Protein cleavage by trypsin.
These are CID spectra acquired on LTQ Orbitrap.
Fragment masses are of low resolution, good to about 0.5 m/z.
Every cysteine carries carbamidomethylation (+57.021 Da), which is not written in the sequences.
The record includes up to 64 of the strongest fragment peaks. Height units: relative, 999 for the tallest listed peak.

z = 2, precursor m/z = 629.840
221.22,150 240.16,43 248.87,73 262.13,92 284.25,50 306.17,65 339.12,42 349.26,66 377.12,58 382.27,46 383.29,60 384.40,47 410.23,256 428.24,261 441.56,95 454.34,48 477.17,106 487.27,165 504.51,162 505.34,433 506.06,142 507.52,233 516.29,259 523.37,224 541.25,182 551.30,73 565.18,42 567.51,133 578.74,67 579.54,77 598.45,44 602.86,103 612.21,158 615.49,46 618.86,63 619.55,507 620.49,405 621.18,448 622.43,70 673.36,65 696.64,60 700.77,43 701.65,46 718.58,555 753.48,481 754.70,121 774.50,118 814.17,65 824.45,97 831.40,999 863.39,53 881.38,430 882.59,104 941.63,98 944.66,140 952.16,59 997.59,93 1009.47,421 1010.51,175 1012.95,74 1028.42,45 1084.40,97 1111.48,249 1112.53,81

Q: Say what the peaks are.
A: {"y2": 262.13, "y4": 504.51, "y5": 619.55, "y6": 718.58, "y7": 831.40, "y8": 944.66, "b5": 428.24, "b6": 541.25, "b10": 997.59, "y4-NH3": 487.27, "b5-H2O": 410.23, "b7-H2O": 622.43, "b6-H2O or y9++": 523.37, "p-H2O++": 621.18}

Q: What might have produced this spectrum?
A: AAATIIVDNQSR (0.99)